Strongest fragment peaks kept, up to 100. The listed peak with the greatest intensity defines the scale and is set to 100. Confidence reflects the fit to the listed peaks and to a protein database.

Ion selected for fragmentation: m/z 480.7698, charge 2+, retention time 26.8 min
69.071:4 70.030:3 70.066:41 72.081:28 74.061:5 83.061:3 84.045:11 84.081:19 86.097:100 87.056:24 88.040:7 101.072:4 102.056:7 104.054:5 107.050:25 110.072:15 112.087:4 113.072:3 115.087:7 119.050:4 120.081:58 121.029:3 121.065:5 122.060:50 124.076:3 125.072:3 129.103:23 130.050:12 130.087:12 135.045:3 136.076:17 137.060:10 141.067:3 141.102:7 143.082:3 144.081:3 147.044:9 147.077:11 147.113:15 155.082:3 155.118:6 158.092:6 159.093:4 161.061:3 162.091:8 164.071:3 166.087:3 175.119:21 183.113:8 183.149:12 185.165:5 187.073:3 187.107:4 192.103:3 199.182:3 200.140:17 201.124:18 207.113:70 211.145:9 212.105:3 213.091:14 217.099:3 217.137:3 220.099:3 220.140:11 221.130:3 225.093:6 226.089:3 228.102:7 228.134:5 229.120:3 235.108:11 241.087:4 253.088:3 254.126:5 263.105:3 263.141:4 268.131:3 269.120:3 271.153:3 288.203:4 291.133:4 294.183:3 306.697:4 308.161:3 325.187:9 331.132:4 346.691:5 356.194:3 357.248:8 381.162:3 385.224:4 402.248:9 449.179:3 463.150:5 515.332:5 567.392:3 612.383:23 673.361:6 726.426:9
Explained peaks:
  175.119 y1
  288.203 y2
  402.248 y3
  515.332 y4
  612.383 y5
  306.697 y5^2
  726.426 y6
  235.108 b2
  158.092 y1-NH3
  385.224 y3-NH3
  217.099 b2-H2O
  207.113 a2
  325.187 int. NPL
  70.066 imm P
  86.097 imm L/I
  87.056 imm N
  112.087 imm R-NH3
  120.081 imm F
Best hit: SFNPLNLR
Confidence: 99%
Next best: n/a
Formula: C43H69N13O12; Precursor mass error: +6.4 ppm; Matched intensity: 41%; Cleavages seen: 6 of 7; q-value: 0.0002; Protein match: Probable alpha-1,6-mannosyltransferase MNN10 (MNN10, P50108); Location: 236-243; Organism: Saccharomyces cerevisiae

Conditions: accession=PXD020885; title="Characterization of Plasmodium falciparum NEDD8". The sample analysed here came from Saccharomyces cerevisiae. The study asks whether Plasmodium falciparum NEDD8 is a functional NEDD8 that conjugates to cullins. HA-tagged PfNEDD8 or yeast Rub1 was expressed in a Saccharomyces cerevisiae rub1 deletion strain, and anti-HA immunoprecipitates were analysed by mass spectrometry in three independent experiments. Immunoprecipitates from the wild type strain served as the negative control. The enzyme used for digestion was trypsin. Setup: Q Exactive HF, HCD.